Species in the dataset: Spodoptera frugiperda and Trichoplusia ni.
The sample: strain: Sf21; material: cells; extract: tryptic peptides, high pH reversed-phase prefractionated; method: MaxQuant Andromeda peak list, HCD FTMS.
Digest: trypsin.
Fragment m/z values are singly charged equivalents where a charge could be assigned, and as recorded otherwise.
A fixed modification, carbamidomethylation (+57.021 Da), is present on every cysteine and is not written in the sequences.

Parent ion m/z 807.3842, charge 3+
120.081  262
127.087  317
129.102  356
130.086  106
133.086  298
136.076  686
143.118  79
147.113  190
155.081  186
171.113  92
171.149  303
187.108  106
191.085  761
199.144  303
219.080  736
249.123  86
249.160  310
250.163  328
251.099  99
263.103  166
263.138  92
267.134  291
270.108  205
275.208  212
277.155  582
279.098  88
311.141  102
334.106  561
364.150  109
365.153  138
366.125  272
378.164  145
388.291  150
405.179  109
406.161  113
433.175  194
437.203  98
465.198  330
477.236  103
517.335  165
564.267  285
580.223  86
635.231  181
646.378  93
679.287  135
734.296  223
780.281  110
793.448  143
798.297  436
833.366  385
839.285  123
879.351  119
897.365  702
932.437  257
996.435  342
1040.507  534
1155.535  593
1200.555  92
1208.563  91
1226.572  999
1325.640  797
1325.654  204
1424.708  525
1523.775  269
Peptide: M[Oxidation]ADVSDYVVVVADSCFEEIKK [secure, 99%]
Monoisotopic mass: 2419.1287 Da
Matched intensity: 78%
Cleavages seen: 17 of 20
From protein: SFRICE_007334 (SFRICE_007334, A0A2H1VE41)
Position in protein: 501-521
Species: Spodoptera frugiperda
Matched peaks: imm. F at 120.081, y1-H2O at 129.102, y1-NH3 at 130.086, imm. Y at 136.076, internal-VA-CO at 143.118, y1 at 147.113, b2-CH4SO at 155.081, internal-VA at 171.113, internal-VV-CO at 171.149, internal-VS at 187.108, a2 at 191.085, internal-VV at 199.144, b2 at 219.080, y4-H2O++ at 250.163, internal-YV at 263.138, b3-CH4SO at 270.108, y2 at 275.208, internal-DY at 279.098, b3 at 334.106, internal-DYV at 378.164, y3 at 388.291, a4 at 405.179, internal-FEE at 406.161, b4 at 433.175, internal-VSDY at 465.198, internal-DYVV at 477.236, y4 at 517.335, b6 at 635.231, y5 at 646.378, b7-CH4SO at 734.296, b7-H2O at 780.281, y6 at 793.448, b7 at 798.297, b8-CH4SO at 833.366, b8-H2O at 879.351, b8 at 897.365, b9-CH4SO at 932.437, b9 at 996.435, y8 at 1040.507, y9 at 1155.535, y10-H2O at 1208.563, y10 at 1226.572, y11 at 1325.640, y12 at 1424.708, y13 at 1523.775